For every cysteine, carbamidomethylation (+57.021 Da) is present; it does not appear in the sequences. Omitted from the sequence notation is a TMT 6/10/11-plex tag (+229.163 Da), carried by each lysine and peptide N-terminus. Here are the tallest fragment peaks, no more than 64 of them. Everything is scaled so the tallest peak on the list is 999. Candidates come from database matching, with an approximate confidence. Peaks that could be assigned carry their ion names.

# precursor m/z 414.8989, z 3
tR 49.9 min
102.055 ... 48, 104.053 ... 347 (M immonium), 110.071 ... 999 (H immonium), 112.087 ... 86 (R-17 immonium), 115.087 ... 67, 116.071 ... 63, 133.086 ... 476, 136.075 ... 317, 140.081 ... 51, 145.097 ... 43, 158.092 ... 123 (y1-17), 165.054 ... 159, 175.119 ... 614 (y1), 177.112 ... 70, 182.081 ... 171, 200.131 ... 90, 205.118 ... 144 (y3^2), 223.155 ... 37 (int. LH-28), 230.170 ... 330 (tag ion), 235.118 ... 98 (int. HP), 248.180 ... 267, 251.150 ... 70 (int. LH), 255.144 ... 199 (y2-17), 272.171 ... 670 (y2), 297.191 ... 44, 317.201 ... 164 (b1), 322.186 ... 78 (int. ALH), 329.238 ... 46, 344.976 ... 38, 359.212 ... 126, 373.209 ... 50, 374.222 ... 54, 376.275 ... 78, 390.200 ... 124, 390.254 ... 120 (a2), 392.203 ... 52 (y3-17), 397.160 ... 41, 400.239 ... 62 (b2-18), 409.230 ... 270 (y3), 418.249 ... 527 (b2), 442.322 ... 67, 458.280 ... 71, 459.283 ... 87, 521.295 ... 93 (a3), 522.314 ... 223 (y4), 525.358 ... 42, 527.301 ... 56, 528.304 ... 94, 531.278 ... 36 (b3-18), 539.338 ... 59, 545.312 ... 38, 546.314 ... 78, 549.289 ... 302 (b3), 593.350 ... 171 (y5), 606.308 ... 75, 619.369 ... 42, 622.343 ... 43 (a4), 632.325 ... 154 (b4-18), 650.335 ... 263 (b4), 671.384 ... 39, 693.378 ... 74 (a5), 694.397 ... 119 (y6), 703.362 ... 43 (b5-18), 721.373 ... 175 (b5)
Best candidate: STMTALHPR
Confidence: 99%
Other possibilities: none
Elemental formula: C50[13C]4H92N15[15N]O15S
Calculated mass: 1241.6753 Da
Backbone bonds with an ion: 8 of 8
Protein match: Epididymis-specific alpha-mannosidase (Man2b2, O54782)
Position in protein: 839-847
Neutral mass: 1241.675 Da

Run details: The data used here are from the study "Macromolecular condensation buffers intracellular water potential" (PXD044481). Biological source: Mus musculus. Conditions of this sample: material: primary lung fibroblasts; tmt channels: control, hypoosmotic, hyperosmotic, low temperature, high temperature (duplicates) mixed in one run. Peptides were produced with trypsin as the protease. Acquired on Q Exactive with HCD.